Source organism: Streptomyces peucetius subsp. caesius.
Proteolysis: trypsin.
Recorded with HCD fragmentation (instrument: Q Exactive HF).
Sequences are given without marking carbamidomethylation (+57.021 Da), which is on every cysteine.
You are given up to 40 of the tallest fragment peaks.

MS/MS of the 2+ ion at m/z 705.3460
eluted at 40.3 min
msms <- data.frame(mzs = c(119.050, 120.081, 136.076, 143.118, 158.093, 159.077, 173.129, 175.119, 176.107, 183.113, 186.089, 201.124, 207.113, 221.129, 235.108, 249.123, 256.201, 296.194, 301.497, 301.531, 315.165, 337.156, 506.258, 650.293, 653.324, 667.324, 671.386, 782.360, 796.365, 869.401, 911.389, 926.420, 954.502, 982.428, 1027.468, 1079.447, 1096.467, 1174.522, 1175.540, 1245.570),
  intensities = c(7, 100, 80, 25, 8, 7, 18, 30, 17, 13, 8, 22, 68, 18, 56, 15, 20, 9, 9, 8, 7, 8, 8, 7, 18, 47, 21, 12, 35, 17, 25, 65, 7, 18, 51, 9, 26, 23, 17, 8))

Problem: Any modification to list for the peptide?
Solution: No, none to report.

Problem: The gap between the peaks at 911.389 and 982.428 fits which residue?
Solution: A difference of 71.039 is observed; it matches alanine (A), residue mass 71.037.

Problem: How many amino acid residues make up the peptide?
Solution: Number of residues: 12.

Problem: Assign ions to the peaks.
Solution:
| m/z | ion |
|---|---|
| 175.119 | y1 +R |
| 667.324 | y5 |
| 796.365 | y6 +E |
| 911.389 | y7 +D |
| 982.428 | y8 +A |
| 1096.467 | y9 +N |
| 201.124 | b2 +LS |
| 158.093 | y1-NH3 |
| 650.293 | y5-NH3 |
| 1079.447 | y9-NH3 |
| 183.113 | b2-H2O |
| 296.194 | b3-H2O |
| 173.129 | a2 |
| 315.165 | internal SLN |
| 136.076 | immonium Y |

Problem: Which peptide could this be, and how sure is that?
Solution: LSLNADEPTMYR
Certainty: 90%
Likely co-fragmented peptide: YAFTGSEFTTER, charge 2, m/z 704.82; its peaks: b2 235.108, y4 506.258, y5 653.324, y7 869.401, y8 926.420, y9 1027.468, y11 1245.570